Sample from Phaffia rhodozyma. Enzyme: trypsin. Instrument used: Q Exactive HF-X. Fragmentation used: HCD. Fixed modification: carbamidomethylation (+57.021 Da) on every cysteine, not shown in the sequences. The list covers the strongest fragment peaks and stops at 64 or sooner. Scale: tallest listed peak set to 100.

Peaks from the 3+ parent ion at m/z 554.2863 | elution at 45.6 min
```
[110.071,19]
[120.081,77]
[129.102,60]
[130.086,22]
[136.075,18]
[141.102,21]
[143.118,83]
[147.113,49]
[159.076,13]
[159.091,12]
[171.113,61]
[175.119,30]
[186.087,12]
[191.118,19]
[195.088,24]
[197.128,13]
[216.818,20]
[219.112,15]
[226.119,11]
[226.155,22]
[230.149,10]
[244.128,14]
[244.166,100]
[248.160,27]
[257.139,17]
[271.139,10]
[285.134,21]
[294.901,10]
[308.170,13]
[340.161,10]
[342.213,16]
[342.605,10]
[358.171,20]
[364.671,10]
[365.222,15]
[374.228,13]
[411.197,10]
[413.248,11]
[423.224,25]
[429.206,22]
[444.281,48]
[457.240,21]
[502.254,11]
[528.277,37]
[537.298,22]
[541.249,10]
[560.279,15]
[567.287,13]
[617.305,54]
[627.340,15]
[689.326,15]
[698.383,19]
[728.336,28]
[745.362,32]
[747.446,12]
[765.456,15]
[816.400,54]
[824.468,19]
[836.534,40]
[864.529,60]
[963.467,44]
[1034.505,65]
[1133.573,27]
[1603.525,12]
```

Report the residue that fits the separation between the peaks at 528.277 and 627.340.
Observed 99.063, residue mass 99.068, matched to valine (V).

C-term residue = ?
It is lysine (K).

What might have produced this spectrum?
VADK[GG]VAFAQGHFEK
Estimated confidence: 99%
Not ruled out: none in contention

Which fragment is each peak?
110.071 = immonium H | 120.081 = immonium F | 129.102 = y1-H2O | 130.086 = y1-NH3 | 143.118 = a2 | 147.113 = y1 | 171.113 = b2 | 186.087 = internal QG | 191.118 = internal AF-CO | 195.088 = internal GH | 219.112 = internal AF | 257.139 = internal HF-CO | 285.134 = internal HF | 342.213 = internal K[GG]V | 358.171 = internal DK[GG] | 364.671 = y6-NH3^2 | 413.248 = internal K[GG]VA | 423.224 = y3 | 429.206 = internal ADK[GG] | 457.240 = internal DK[GG]V | 528.277 = b4 | 560.279 = y4 | 567.287 = y10^2 | 617.305 = y5 | 627.340 = b5 | 698.383 = b6 | 728.336 = y6-NH3 | 745.362 = y6 | 816.400 = y7 | 963.467 = y8 | 1034.505 = y9 | 1133.573 = y10

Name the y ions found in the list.
y1, y3, y4, y5, y6, y7, y8, y9 and y10.

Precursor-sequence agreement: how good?
Referenced to the computed m/z of 554.2862, the error is +0.1 ppm.

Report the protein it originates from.
60s ribosomal protein l3 (A0A0F7SSD0), residues 189 to 202.